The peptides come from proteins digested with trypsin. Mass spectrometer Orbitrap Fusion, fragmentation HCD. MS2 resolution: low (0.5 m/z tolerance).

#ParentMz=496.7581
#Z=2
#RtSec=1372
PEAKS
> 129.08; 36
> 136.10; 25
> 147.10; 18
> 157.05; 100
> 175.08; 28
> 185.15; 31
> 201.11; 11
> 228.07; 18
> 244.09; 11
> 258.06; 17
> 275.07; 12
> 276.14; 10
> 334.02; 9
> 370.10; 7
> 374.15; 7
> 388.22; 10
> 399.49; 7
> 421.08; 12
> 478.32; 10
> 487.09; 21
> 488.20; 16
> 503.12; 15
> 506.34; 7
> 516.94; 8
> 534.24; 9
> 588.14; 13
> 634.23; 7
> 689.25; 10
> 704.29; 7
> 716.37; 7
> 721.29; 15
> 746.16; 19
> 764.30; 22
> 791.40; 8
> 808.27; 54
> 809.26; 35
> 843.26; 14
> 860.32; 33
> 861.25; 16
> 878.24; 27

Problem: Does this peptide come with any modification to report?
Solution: The answer is no.

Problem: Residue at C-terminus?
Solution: K, that is, lysine.

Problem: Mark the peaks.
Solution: [(129.08, "y1-H2O"), (147.10, "y1"), (157.05, "a2"), (185.15, "b2"), (244.09, "a3"), (258.06, "y2-NH3"), (275.07, "y2"), (370.10, "y3-H2O"), (388.22, "y3"), (503.12, "y4"), (634.23, "y5"), (704.29, "y6-NH3"), (721.29, "y6"), (791.40, "y7-NH3"), (808.27, "y7"), (809.26, "y7 iso1")]

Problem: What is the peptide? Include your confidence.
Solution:
  ALSSMDLQK: secure, 99%

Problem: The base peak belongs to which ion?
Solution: mz=157.05; ion=a2; description=the first 2 residues (AL), charge 1+, minus CO

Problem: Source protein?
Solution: Charged multivesicular body protein 1a (chmp1a, Q6NUD8), residues 99 to 107; number of other genes with the same peptide: 1.